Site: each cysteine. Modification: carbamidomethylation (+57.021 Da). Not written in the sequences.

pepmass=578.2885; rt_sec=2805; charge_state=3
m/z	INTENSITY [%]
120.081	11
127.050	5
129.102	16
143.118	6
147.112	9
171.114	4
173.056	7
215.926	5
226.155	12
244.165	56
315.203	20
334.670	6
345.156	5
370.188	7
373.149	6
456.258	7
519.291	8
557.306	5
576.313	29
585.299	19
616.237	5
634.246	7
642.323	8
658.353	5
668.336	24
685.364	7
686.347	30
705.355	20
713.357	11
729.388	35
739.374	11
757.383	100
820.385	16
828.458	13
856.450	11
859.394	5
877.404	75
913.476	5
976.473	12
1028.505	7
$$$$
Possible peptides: {"ERGLETAVGDEGGFAPK": 0.99}
Chemical formula: C74H117N21O27
Calculated monoisotopic mass: 1731.8428 Da
From protein: Enolase (eno, Q8DTS9)
Observed mass: 1731.844 Da
Order taken from the database: E1-L4, G13-F14
Assignments:
  120.081 immonium F
  129.102 y1-H2O
  143.118 internal GL-CO
  147.112 y1
  171.114 internal GL
  173.056 internal GD
  226.155 y2-H2O
  244.165 y2
  315.203 y3
  334.670 b6-H2O++
  370.188 b7-H2O++
  456.258 b4
  519.291 y5
  557.306 a5
  576.313 y6
  585.299 b5
  658.353 a6
  668.336 b6-H2O
  686.347 b6
  705.355 y7
  729.388 a7
  739.374 b7-H2O
  757.383 b7
  820.385 y8
  828.458 a8
  856.450 b8
  859.394 y9-H2O
  877.404 y9
  913.476 b9
  976.473 y10
  1028.505 b10

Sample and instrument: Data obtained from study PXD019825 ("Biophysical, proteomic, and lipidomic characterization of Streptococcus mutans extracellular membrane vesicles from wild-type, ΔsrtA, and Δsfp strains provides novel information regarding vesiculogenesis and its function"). The sample was obtained from Streptococcus mutans serotype C. Recorded for this sample: material: cytoplasmic membrane; medium: Terleckyj defined medium; genotype: srtA deletion. Digestion of the proteins employed trypsin. The peptides were measured on Q Exactive HF.